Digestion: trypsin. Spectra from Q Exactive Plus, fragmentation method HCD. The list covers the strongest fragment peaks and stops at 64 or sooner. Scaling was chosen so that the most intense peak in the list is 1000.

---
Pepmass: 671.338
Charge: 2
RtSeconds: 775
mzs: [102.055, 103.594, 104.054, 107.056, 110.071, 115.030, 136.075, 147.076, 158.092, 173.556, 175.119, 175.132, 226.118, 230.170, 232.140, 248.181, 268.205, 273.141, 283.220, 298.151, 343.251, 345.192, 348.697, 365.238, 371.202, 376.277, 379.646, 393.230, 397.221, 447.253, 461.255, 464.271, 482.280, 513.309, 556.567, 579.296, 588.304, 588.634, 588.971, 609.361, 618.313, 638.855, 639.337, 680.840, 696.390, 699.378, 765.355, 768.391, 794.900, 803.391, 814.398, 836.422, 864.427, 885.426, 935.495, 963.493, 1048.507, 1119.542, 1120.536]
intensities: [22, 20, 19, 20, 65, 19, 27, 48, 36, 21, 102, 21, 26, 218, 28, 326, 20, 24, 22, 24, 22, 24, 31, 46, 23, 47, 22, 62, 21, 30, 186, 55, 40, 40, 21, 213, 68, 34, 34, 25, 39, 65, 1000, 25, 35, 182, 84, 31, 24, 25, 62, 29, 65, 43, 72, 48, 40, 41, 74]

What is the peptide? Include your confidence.
[TMT6plex]-YADGEVVM[Oxidation]GR (0.99)

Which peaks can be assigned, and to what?
102.055	imm. E
104.054	imm. M
136.075	imm. Y
158.092	y1-NH3
175.119	y1
230.170	tag ion
232.140	y2
365.238	a1
393.230	b1
464.271	b2
579.296	b3
618.313	b4-H2O
639.337	prec-CH4SO++
699.378	y7-CH4SO
765.355	b5
814.398	y8-CH4SO
864.427	b6
935.495	a7
963.493	b7

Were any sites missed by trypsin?
There are none.

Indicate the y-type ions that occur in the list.
y1 and y2.

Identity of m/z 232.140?
m/z 232.140 is assigned as y2, that is, the last 2 residues (GR), charge 1+.

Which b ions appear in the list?
b1, b2, b3, b5, b6 and b7.